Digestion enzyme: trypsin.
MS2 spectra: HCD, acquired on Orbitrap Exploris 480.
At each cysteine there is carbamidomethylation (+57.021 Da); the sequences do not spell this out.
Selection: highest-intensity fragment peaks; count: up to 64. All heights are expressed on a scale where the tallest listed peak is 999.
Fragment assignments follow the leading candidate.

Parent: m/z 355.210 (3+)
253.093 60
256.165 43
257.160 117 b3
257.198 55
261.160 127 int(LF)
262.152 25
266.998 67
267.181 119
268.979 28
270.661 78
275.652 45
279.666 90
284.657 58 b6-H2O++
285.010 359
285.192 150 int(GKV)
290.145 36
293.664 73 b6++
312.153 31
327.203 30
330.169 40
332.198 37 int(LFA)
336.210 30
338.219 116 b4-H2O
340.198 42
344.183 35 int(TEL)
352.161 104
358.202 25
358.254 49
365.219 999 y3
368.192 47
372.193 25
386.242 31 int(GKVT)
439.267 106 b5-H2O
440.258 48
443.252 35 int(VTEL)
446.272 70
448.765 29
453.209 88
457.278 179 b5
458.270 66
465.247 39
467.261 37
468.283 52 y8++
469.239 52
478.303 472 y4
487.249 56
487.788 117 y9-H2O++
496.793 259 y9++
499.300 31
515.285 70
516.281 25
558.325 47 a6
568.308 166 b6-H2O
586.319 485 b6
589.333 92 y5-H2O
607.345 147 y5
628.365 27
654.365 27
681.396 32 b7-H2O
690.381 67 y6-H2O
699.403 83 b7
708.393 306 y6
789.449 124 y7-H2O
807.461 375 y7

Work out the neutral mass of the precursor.
The calculation (m/z − 1.00728) × 3 returns 1062.608 Da.

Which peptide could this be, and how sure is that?
  AGKVTELFAK (0.99)

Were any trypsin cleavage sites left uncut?
1; cleavage was missed after K3.

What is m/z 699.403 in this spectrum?
m/z 699.403 is b7: the first 7 residues (AGKVTEL), charge 1+.